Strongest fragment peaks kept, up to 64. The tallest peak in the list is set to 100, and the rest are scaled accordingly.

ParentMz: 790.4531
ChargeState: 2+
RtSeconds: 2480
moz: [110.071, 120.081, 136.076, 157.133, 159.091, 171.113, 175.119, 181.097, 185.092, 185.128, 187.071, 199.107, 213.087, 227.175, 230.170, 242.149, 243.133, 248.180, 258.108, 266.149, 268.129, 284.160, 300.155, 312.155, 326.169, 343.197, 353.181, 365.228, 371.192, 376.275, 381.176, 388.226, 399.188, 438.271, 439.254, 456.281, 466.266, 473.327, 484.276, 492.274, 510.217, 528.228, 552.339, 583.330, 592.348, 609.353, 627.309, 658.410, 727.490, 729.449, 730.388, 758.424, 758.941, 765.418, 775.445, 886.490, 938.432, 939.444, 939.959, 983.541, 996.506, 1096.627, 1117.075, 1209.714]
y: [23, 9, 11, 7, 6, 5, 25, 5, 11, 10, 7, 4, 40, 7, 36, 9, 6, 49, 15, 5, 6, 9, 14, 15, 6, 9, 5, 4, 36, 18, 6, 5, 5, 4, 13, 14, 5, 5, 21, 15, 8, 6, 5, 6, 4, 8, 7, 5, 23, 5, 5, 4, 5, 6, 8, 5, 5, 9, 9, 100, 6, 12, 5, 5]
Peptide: IAGELLPGVFHVTAR (99%)
Monoisotopic mass: 1578.8882 Da; Matched intensity: 45%; Bond coverage: 8 of 14; Source protein: Pyruvate:ferredoxin oxidoreductase (nifJ, A0ABX6NC80); Location: 100-114; Measured neutral mass: 1578.892 Da; Order not fixed by the main ion series: I1-A2, G8-F10, H11-A14
Assignments: 110.07 [imm H] | 120.08 [imm F] | 157.13 [a2] | 175.12 [y1] | 185.13 [b2] | 242.15 [b3] | 258.11 [internal AGE] | 300.16 [internal GEL] | 343.20 [a4] | 353.18 [b4-H2O] | 371.19 [b4] | 456.28 [a5] | 466.27 [b5-H2O] | 484.28 [b5] | 492.27 [y9++] | 583.33 [y5] | 886.49 [y8] | 983.54 [y9] | 1096.63 [y10] | 1209.71 [y11]

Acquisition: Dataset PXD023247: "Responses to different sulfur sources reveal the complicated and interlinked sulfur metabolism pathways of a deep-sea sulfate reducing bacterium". The origin of the sample is Oceanidesulfovibrio marinus. Conditions of this sample: run type: fraction series; strain: CS1; material: cells. Proteolysis: trypsin. Setup: Q Exactive Plus, HCD.